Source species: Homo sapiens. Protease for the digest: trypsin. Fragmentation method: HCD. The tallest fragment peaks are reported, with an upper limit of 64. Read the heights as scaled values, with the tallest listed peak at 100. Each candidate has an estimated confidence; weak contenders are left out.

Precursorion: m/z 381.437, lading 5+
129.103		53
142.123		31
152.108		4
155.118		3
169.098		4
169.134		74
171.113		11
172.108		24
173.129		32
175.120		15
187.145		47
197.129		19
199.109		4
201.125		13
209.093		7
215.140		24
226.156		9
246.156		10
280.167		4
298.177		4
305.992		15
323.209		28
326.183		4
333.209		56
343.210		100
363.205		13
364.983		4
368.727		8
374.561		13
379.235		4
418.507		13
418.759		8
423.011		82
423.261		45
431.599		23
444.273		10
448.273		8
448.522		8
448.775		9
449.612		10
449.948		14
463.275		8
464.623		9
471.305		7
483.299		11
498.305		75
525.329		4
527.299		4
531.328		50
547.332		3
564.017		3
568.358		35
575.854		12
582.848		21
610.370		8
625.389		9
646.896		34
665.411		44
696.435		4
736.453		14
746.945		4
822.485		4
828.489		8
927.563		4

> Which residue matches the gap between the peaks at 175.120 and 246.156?
A gap of 71.036 fits alanine (A), residue mass 71.037.

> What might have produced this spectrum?
- ITPVTVKAQTKAPPKPAR 99%

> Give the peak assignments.
y3 (343.210), y14^3 (498.305), y6^2 (333.209), y15^3 (531.328), a2 (187.145), y6 (665.411), y5 (568.358), y12^2 (646.896), int(VT-CO) (173.129), int(PPK) (323.209), y3^2 (172.108), b2 (215.140), y12^3 (431.599), y11^2 (582.848), b2-H2O (197.129), y1 (175.120), y7 (736.453), int(VT) (201.125), y9^2 (483.299), int(TP-CO) (171.113), y2 (246.156), int(PK) (226.156), y13^3 (464.623), y7^2 (368.727), y4 (471.305), int(TPV) (298.177), int(TP) (199.109), int(AP) (169.098), y3-NH3 (326.183), int(TPV-H2O) (280.167), y13^2 (696.435), y10^2 (547.332)